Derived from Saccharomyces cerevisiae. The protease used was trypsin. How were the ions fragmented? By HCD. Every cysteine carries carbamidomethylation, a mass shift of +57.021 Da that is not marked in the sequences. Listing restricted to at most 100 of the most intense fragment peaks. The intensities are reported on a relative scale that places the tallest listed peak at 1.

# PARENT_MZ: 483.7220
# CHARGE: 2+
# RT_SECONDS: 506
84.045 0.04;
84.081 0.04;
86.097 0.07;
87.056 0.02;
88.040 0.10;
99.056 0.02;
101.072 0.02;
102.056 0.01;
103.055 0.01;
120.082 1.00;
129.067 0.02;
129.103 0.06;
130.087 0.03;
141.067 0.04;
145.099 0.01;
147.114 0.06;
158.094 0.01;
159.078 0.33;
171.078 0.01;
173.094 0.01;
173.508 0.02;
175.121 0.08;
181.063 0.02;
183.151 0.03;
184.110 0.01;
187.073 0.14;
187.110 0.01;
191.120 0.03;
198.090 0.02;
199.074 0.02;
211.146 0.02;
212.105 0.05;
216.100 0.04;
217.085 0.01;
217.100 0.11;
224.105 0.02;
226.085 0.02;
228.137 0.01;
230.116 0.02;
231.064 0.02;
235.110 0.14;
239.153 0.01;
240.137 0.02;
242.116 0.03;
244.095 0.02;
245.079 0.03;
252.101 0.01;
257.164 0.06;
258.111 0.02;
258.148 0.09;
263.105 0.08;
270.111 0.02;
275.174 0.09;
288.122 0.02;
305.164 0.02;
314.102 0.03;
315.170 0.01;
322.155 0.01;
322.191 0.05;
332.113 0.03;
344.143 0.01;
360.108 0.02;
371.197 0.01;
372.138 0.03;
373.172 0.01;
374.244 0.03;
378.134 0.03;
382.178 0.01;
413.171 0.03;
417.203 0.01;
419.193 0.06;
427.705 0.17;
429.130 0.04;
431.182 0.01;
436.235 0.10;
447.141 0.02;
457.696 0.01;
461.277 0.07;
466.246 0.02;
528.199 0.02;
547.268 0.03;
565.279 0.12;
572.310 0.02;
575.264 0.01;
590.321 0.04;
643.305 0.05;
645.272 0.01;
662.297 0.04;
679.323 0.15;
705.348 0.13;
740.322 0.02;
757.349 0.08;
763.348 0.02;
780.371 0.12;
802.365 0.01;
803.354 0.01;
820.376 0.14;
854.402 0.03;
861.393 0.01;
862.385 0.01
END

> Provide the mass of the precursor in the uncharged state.
965.429 Da, from (m/z − 1.00728) × 2.

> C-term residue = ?
That is arginine (R).

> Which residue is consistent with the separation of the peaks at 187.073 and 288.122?
Subtraction gives 101.049, which matches the residue mass of threonine (T) (101.048).

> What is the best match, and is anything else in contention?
{"DATNENFR": "confident"}

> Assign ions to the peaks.
84.045 → imm E-H2O
87.056 → imm N
88.040 → a1
102.056 → imm E
120.082 → imm F
145.099 → int. AT-CO
158.094 → y1-NH3
159.078 → a2
173.094 → int. AT
175.121 → y1
187.073 → b2
198.090 → int. TN-H2O
216.100 → int. TN
226.085 → int. NE-H2O
244.095 → int. NE
270.111 → b3-H2O
288.122 → b3
305.164 → y2-NH3
322.191 → y2
382.178 → y6-NH3(2+)
417.203 → y7-H2O(2+)
436.235 → y3
547.268 → y4-H2O
565.279 → y4
662.297 → y5-NH3
679.323 → y5
763.348 → y6-NH3
780.371 → y6

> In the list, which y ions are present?
y1, y2, y3, y4, y5 and y6.

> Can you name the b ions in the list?
b2 and b3.

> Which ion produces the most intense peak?
m/z 120.082, ion imm F, the immonium ion of phenylalanine.